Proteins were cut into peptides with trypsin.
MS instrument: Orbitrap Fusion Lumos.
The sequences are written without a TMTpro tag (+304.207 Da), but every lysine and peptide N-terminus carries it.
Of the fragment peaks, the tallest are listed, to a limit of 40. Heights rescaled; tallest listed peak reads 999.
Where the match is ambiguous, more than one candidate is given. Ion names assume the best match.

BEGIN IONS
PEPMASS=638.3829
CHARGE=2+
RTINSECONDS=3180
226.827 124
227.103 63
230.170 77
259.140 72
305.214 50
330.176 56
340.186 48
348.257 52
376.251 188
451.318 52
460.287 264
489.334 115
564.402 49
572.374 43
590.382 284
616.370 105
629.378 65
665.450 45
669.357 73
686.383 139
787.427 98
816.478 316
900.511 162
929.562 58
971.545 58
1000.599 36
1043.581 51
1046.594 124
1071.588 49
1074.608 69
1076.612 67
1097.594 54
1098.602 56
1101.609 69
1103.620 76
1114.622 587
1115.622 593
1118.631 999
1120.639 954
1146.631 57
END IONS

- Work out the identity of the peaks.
  y(4) 460.29; y(6) +PE 686.38; y(7) +T 787.43; y(8) +I 900.51; b(1) +A 376.25; b(2) +I 489.33; b(3) +T 590.38; b(5) +PE 816.48; b(6) +I 929.56; b(7) +A 1000.60; y(2)-NH3 259.14; y(3)-NH3 330.18; y(6)-NH3 669.36; b(3)-H2O 572.37; a(1) 348.26; prec-H2O^2 629.38; PEI internal 340.19; intact tag 305.21

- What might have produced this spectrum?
  #1 AITPEIATR, 0.99